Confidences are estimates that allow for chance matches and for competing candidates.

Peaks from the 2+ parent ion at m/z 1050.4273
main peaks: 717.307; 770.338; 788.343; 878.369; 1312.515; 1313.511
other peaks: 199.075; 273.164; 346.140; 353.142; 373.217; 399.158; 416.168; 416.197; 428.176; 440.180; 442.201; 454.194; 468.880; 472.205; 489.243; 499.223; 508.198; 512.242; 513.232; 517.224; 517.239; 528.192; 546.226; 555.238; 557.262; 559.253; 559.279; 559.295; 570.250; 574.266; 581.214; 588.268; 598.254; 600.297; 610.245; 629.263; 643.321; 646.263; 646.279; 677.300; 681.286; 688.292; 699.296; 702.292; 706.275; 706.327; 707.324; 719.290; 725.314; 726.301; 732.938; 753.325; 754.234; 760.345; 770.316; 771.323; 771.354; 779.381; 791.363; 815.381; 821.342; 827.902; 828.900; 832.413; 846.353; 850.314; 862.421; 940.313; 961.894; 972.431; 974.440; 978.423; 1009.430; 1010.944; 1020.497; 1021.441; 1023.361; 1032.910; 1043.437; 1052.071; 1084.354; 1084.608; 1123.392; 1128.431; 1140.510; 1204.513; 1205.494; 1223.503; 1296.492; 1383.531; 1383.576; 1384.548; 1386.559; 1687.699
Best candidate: SQEATEAAPSC(+47.98)VGDM(+15.99)ADTPR (85%)
Mass error: -0.9 ppm | Intensity explained: 57% | Bonds covered: 10 of 19 | Source protein: Septin-9 (SEPTIN9, Q9UHD8) | Species: Homo sapiens
Fragment matches:
373.22 → y3
399.16 → b4-NH3
499.22 → b5-H2O
517.22 → b5
559.28 → y5
646.26 → b6
699.30 → b7-H2O
706.33 → y6
717.31 → b7
719.29 → y14-NH3^2
760.35 → a8
770.34 → b8-H2O
771.32 → b8-NH3
788.34 → b8
821.34 → y7
878.37 → y8
972.43 → b10
1128.43 → y10
1312.52 → y12
1313.51 → y12 13C
1383.53 → y13

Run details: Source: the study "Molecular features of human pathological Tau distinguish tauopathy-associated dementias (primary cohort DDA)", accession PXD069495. Origin (species): Homo sapiens. For digestion, trypsin was used. Mass spectrometer used: timsTOF Pro.